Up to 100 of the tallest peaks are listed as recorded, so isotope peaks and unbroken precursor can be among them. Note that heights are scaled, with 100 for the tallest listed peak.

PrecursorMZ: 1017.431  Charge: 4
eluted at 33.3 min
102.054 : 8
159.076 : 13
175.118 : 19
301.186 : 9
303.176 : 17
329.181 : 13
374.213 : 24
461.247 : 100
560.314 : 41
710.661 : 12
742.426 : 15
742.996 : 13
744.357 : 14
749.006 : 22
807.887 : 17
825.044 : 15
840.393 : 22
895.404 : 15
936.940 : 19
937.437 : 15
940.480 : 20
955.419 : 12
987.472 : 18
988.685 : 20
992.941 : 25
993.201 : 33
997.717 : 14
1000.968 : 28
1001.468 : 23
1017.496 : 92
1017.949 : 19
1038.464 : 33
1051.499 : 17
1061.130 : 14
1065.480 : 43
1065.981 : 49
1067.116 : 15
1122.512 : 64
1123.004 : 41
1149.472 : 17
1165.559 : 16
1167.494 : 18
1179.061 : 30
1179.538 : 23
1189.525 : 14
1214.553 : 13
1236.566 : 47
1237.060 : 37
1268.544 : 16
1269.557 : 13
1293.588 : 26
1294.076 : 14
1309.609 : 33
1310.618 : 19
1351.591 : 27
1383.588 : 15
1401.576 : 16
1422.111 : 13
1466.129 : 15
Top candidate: TGGIGDSRPPSFHPHAGGGSQENLDNDTET[Phospho]DS[Phospho]LVSAQR, 90%; or TGGIGDSRPPSFHPHAGGGSQENLDNDT[Phospho]ETDS[Phospho]LVSAQR, 5%
Same sequence; the site is what is uncertain.
Modifications: phosphorylation on T30 and phosphorylation on S32; Chemical formula: C160H250N52O69P2; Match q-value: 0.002; Stretches of unproven order: T1-G2, G3-I4, G5-R8, P9-H13, P14-A16, G17-S20, D27-E29, S32-L33
What each peak is, assuming the first:
175.12 → y(1)
303.18 → y(2)
374.21 → y(3)
461.25 → y(4)
560.31 → y(5)
840.39 → y(7)
955.42 → y(8)
159.08 → b(2)
329.18 → b(4)
744.36 → b(8)
1309.61 → b(13)
807.89 → b(16)^2
936.94 → b(20)^2
1000.97 → b(21)^2
1065.48 → b(22)^2
710.66 → b(22)^3
1122.51 → b(23)^2
1179.06 → b(24)^2
1236.57 → b(25)^2
1293.59 → b(26)^2
1466.13 → b(29)^2
742.43 → y(7)-98
1038.46 → y(9)-98
1167.49 → y(10)-98
1268.54 → y(11)-98
1383.59 → y(12)-98
1149.47 → y(21)-98^2
301.19 → a(4)
992.94 → precursor-98^4
102.05 → imm. E
937.44 → b(20)^2 M+1
1001.47 → b(21)^2 M+1
1065.98 → b(22)^2 M+1
1123.00 → b(23)^2 M+1
1237.06 → b(25)^2 M+1
1269.56 → y(11)-98 M+1
1310.62 → b(13) M+1

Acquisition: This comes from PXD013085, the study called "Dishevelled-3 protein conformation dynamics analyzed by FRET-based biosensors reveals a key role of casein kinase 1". The sample material stems from Homo sapiens. Sample details: strain: HEK293; material: immunoprecipitated FLAG-DVL3 gel band from cells; genotype: FLAG-DVL3 overexpression; extract: TiO2 phosphopeptide enrichment; method: nanoLC-MS/MS DDA HCD, 65 min gradient. Enzyme used for proteolysis: trypsin. MS2 fragmentation method: HCD.